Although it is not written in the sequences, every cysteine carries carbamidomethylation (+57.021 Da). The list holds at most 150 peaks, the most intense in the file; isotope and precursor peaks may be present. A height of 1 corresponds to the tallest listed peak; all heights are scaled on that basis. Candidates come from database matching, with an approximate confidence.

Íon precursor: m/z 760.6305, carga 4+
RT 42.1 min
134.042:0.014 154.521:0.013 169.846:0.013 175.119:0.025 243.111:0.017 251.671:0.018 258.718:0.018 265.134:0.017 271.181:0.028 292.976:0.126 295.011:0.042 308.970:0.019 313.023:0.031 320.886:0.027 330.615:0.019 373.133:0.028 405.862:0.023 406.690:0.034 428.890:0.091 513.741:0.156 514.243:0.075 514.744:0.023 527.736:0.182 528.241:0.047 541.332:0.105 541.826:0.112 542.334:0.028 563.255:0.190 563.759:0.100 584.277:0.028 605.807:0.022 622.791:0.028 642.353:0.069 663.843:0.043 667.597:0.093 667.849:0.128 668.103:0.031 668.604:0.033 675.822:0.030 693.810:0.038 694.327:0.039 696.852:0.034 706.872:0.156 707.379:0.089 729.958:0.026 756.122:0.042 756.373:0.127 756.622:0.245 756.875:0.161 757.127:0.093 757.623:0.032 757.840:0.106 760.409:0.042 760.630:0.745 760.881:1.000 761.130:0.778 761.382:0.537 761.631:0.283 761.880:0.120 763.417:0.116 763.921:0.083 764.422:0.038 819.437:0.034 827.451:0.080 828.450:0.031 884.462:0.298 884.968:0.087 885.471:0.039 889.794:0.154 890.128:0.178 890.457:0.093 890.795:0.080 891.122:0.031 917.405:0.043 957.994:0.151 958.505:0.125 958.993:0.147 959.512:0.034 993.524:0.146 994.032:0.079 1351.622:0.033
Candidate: AGEDPYRQHAFNQLESDKLSPDRPIR
Reliability: 90%
Also possible: n/a
Calculated monoisotopic mass: 3038.4958 Da | Precursor error: -1.0 ppm | Matched intensity: 74% | Backbone bonds with an ion: 12 of 25 | Precursor neutral mass: 3038.493 Da | Order not shown by the fragments: A1-D4, P5-Q8, S16-D17, K18-D22, R23-I25
Ions assigned: 760.881 [parent(4+)+i], 761.130 [parent(4+)+2i], 760.630 [parent(4+)], 761.382 [parent(4+)+3i], 884.462 [y15(2+)], 756.622 [parent-17(4+)+i], 563.255 [b10(2+)], 527.736 [b9(2+)], 890.128 [y22(3+)+i], 756.875 [parent-17(4+)+2i], 706.872 [y12(2+)], 889.794 [y22(3+)], 957.994 [y16(2+)], 993.524 [y17(2+)], 756.373 [parent-17(4+)], 763.417 [y13(2+)], 757.840 [b13(2+)], 541.332 [y9(2+)], 563.759 [b10(2+)+i], 757.127 [parent-17(4+)+3i], 890.457 [y22(3+)+2i], 707.379 [y12(2+)+i], 884.968 [y15(2+)+i], 763.921 [y13(2+)+i], 890.795 [y22(3+)+3i], 827.451 [y14(2+)], 994.032 [y17(2+)+i], 642.353 [y11(2+)], 528.241 [b9(2+)+i], 917.405 [b8], 756.122 [parent-18(4+)], 885.471 [y15(2+)+2i], 764.422 [y13(2+)+2i], 693.810 [b12(2+)], 271.181 [y4(2+)], 373.133 [b4], 175.119 [y1]

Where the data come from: This one is from Homo sapiens. The proteins had been digested by trypsin. Fragment ions were generated by HCD.